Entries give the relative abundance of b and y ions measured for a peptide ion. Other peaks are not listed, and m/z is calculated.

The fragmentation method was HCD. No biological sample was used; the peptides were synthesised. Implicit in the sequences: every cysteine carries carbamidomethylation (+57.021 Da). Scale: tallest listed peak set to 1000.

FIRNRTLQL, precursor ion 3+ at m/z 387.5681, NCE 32
132.102[545][y1] 261.160[54][b2] 344.206[626][b5^2+] 372.722[354][y6^2+] 394.730[1000][b6^2+]
417.261[29][b3] 450.772[154][y7^2+] 451.272[762][b7^2+] 515.301[608][b8^2+] 744.436[27][y6]
788.453[32][b6] 901.537[28][b7]

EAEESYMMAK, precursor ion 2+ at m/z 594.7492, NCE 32
147.113[341][y1] 201.087[281][b2] 218.150[516][y2] 322.151[35][y5^2+] 330.130[67][b3]
349.190[629][y3] 365.667[21][y6^2+] 480.231[604][y4] 643.294[387][y5] 730.326[1000][y6]
859.369[667][y7] 988.411[435][y8] 1059.448[105][y9]

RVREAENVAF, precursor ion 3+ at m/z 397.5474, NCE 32
166.086[232][y1] 206.643[4][b3^2+] 237.123[25][y2] 256.177[2][b2] 271.164[16][b4^2+]
306.682[12][b5^2+] 371.204[135][b6^2+] 412.278[3][b3] 428.225[1000][b7^2+] 477.759[210][b8^2+]
513.278[82][b9^2+] 612.358[1][b5] 741.400[7][b6] 855.443[35][b7] 954.512[5][b8]

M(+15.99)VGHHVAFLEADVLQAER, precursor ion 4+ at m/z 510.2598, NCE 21
175.119[25][y1] 252.132[44][y4^2+] 304.162[28][y2] 308.674[129][y5^2+] 358.208[16][y6^2+]
375.199[192][y3] 441.877[25][b12^3+] 474.899[13][b13^3+] 503.257[464][y4] 504.758[42][b9^2+]
512.594[21][b14^3+] 569.279[126][b10^2+] 604.798[71][b11^2+] 616.341[182][y5] 662.311[1000][b12^2+]
711.845[407][b13^2+] 715.410[15][y6] 768.387[31][b14^2+] 830.437[15][y7] 895.424[17][b8]
1008.508[11][b9] 1137.551[12][b10]

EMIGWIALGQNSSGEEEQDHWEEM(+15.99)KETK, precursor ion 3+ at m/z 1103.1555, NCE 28
147.113[40][y1] 248.160[151][y2] 261.090[871][b2] 374.174[161][b3] 377.203[173][y3]
431.196[255][b4] 505.298[193][y4] 617.275[453][b5] 617.282[453][y9^2+] 652.333[193][y5]
730.359[231][b6] 781.376[194][y6] 801.396[234][b7] 803.346[58][y12^2+] 867.867[39][y13^2+]
910.419[198][y7] 914.480[43][b8] 932.389[40][y14^2+] 960.899[105][y15^2+] 1004.415[136][y16^2+]
1047.932[157][y17^2+] 1096.498[251][y8] 1104.953[242][y18^2+] 1168.982[55][y19^2+] 1197.493[1000][y20^2+]
1233.557[319][y9] 1254.035[456][y21^2+] 1289.554[857][y22^2+] 1346.096[368][y23^2+] 1348.584[76][y10]
1439.135[34][y24^2+] 1467.646[154][y25^2+] 1476.642[40][y11] 1605.685[64][y12]

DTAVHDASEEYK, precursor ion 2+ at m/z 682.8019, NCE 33
147.113[478][y1] 217.082[281][b2] 288.119[549][b3] 310.176[689][y2] 387.187[107][b4]
439.219[95][y3] 489.712[1000][y8^2+] 524.246[211][b5] 528.217[22][b10^2+] 539.246[243][y9^2+]
568.261[59][y4] 574.765[218][y10^2+] 625.288[172][y11^2+] 639.273[192][b6] 655.293[125][y5]
710.310[152][b7] 726.330[320][y6] 797.342[94][b8] 841.357[667][y7] 926.385[149][b9]
978.416[989][y8] 1055.428[336][b10] 1077.485[165][y9] 1148.522[80][y10] 1218.491[67][b11]

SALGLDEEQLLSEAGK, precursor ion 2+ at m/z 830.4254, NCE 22
147.113[64][y1] 159.076[83][b2] 204.134[214][y2] 272.160[208][b3] 275.171[219][y3]
329.182[362][b4] 404.214[158][y4] 442.266[260][b5] 491.246[575][y5] 557.293[139][b6]
604.330[275][y6] 666.338[51][y12^2+] 686.336[129][b7] 694.849[170][y13^2+] 717.414[152][y7]
751.391[1000][y14^2+] 786.909[56][y15^2+] 815.378[130][b8] 845.473[174][y8] 943.437[97][b9]
974.515[289][y9] 1056.521[136][b10] 1103.558[252][y10] 1169.605[165][b11] 1218.585[643][y11]
1256.637[66][b12] 1331.669[154][y12] 1388.690[338][y13] 1456.717[60][b14] 1501.774[37][y14]

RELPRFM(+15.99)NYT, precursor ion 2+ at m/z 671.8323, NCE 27
120.066[133][y1] 283.129[168][y2] 286.151[591][b2] 326.698[285][b5^2+] 399.235[775][b3]
400.232[161][b6^2+] 473.750[151][b7^2+] 530.771[442][b8^2+] 612.303[1000][b9^2+] 652.389[262][b5]
944.429[355][y7] 1057.514[396][y8] 1186.556[324][y9]